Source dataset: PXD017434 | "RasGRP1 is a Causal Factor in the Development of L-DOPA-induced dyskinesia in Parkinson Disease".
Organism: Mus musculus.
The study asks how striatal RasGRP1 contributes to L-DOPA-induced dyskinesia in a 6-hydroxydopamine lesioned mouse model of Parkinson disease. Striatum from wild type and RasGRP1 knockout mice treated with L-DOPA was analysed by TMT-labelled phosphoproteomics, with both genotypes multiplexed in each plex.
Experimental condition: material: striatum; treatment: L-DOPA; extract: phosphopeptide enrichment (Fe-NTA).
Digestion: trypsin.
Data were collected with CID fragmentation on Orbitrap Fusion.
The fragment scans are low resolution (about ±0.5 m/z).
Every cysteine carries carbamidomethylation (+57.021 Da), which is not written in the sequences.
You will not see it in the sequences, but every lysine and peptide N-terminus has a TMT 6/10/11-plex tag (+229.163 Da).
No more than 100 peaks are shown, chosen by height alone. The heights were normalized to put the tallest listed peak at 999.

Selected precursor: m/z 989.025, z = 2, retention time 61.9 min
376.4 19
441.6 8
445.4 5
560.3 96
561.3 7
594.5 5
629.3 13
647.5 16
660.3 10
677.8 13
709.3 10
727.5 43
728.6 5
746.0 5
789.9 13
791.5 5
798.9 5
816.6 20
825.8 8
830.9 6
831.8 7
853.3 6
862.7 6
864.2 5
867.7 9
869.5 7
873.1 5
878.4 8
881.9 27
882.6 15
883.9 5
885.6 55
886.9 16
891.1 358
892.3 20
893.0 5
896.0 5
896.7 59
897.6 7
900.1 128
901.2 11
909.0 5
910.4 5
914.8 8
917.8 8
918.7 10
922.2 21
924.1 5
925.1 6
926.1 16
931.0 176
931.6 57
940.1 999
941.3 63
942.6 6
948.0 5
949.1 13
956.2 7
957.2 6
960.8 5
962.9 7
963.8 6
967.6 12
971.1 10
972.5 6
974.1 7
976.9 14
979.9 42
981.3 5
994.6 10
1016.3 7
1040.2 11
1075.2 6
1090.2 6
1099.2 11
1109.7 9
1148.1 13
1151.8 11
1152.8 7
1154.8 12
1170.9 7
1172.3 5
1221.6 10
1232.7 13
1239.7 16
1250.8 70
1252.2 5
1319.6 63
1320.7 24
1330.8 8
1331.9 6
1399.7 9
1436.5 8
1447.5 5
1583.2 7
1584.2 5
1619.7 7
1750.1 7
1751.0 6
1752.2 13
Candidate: AGTKS[Phospho]PAVS[Phospho]PSK
Confidence: 0.95
Other contenders: -
PTMs: phosphorylation on S5 and phosphorylation on S9; Chemical formula: C72[13C]12H146N17[15N]3O29P2; Bonds covered: 3 of 11; Protein: Beta-adducin (Add2, Q9QYB8); Residues: 610-621; Protein's organism: Mus musculus; Neutral mass: 1976.035 Da; Residues the ladder does not order: A1-K4, S5-V8, P10-K12
Peaks accounted for: 560.3 y3; 727.5 y4; 816.6 b4; 1250.8 b8; 896.7 y7-H3PO4; 885.6 b5-H3PO4; 1152.8 b8-H3PO4; 1319.6 b9-H3PO4; 940.1 prec-H3PO4²⁺; 561.3 y3+i; 897.6 y7-H3PO4+i; 1320.7 b9-H3PO4+i